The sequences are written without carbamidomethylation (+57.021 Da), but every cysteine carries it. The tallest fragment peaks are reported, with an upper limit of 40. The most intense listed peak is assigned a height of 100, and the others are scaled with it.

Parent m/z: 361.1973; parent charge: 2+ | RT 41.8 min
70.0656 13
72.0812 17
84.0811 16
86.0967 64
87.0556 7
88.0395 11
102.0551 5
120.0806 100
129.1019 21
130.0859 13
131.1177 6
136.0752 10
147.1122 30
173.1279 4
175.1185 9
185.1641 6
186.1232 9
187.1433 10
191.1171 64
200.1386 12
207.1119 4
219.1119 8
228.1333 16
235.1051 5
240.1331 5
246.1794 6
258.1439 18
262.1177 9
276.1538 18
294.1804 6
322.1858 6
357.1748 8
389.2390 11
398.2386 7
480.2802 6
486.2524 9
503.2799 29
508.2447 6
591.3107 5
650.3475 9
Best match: AFGGEIK, fair, 75%; AFGGIEK, speculative, 15%
The peaks leave doubt about the order of one residue pair.
Annotated peaks for the leading candidate:
imm. F 120.0806
imm. L/I 86.0967
a2 191.1171
y1 147.1122
y5 503.2799
y1-H2O 129.1019
imm. K-NH3 84.0811
y1-NH3 130.0859
y3 389.2390
y6 650.3475
int(FGG) 262.1177
y5-NH3 486.2524
b2 219.1119
int(GGEI) 357.1748
imm. E 102.0551

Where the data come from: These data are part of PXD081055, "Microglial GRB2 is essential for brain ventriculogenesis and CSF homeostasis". Organism of origin: Mus musculus. Sample details: material: whole brain; genotype: wild type (Grb2 fl/fl control). Proteins were digested with trypsin. Recorded with HCD fragmentation (instrument: Q Exactive Plus).